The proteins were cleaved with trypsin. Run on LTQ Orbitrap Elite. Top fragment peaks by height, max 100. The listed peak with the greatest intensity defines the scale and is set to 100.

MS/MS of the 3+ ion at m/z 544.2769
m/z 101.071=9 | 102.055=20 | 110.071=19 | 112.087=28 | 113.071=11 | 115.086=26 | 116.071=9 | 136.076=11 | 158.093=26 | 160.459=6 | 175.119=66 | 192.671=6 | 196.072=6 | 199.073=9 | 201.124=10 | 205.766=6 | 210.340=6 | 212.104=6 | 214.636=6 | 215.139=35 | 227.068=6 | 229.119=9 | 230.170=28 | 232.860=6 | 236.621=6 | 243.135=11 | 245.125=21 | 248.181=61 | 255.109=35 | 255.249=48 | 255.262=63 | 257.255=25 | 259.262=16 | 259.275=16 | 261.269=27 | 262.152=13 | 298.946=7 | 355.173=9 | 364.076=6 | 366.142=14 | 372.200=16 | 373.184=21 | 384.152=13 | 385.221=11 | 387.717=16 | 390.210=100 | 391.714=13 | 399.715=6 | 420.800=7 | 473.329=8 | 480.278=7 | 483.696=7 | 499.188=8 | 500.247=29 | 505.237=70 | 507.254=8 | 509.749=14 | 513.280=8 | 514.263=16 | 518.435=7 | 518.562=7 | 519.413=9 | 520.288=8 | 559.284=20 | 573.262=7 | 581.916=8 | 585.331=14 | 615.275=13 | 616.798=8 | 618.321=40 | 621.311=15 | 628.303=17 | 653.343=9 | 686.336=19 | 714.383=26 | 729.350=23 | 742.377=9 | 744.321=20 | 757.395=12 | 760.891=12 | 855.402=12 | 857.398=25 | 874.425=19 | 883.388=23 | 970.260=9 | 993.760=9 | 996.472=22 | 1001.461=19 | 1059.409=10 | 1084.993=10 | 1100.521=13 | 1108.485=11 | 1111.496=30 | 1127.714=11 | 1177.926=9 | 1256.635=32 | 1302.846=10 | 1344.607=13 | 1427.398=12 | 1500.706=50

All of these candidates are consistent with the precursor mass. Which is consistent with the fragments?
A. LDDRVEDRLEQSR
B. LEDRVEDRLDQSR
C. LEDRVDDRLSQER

B (LEDRVEDRLDQSR). Looking at matched b and y ions, we get 6 for A, 14 for B and 6 for C.

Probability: 99%
Ions assigned:
* 175.119 = y1+
* 262.152 = y2+
* 390.210 = y3+
* 505.237 = y4+
* 618.321 = y5+
* 387.717 = y6++
* 509.749 = y8++
* 559.284 = y9++
* 243.135 = b2+
* 514.263 = b4+
* 742.377 = b6+
* 857.398 = b7+
* 507.254 = b8++
* 621.311 = b10++
* 158.093 = y1-NH3+
* 245.125 = y2-NH3+
* 372.200 = y3-H2O+
* 373.184 = y3-NH3+
* 757.395 = y6-NH3+
* 1001.461 = y8-NH3+
* 1256.635 = y10-NH3+
* 686.336 = y11-NH3++
* 1500.706 = y12-NH3+
* 996.472 = b8-NH3+
* 215.139 = a2+
* 714.383 = a6+
* 201.124 = internal VE-CO
* 229.119 = internal VE
* 385.221 = internal RVE
* 500.247 = internal EDRV
* 513.280 = internal RLDQ
* 101.071 = Q immonium
* 102.055 = E immonium
* 112.087 = R-NH3 immonium